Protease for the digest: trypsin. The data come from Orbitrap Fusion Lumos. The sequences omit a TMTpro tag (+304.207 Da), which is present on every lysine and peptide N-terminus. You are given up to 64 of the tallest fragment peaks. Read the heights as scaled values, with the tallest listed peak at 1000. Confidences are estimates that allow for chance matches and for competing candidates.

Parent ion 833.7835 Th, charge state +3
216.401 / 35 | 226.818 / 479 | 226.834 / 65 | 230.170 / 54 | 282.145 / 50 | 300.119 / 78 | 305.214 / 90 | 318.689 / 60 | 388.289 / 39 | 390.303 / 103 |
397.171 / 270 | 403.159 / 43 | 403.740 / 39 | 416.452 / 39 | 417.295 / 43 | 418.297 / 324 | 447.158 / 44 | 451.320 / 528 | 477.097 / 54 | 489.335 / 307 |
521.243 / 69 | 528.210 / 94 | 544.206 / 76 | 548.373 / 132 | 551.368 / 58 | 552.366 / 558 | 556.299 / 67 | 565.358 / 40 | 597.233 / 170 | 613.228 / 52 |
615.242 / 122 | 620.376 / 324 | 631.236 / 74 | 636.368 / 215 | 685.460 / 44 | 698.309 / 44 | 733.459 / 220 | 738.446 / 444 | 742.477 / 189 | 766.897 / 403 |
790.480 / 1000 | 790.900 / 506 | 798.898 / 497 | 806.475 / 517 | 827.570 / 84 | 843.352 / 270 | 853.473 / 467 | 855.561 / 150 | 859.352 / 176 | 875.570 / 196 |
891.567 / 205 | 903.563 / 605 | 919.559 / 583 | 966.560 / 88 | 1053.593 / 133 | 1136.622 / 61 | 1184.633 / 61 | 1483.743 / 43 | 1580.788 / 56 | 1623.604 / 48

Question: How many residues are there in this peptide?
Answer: Residues: 17.

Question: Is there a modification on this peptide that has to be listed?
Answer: The answer is yes: oxidation on M3.

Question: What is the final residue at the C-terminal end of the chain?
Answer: K, that is, lysine.

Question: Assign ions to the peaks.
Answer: b6 (919.56), y2 (552.37), y1 (451.32), b5 (806.48), y11^2 (790.90), y4 (853.47), y3 (738.45), b1 (418.30), b2 (489.34), int. PPSD (397.17), b3 (636.37), a6 (891.57), b5-CH4SO (742.48), b6-CH4SO (855.56), y6 (1053.59), int. PPSDMS (615.24), a1 (390.30), int. PPSDM (528.21), whole tag (305.21), y5 (966.56), int. PSD (300.12), y7 (1184.63), y11 (1580.79), int. PPS (282.15), b4-CH4SO (685.46), int. DWT (403.16), y10 (1483.74)

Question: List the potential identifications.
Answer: IAM[Oxidation]LGIPPSDMSIDWTK (prob. 98%)

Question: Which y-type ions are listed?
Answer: y1, y2, y3, y4, y5, y6, y7, y10 and y11.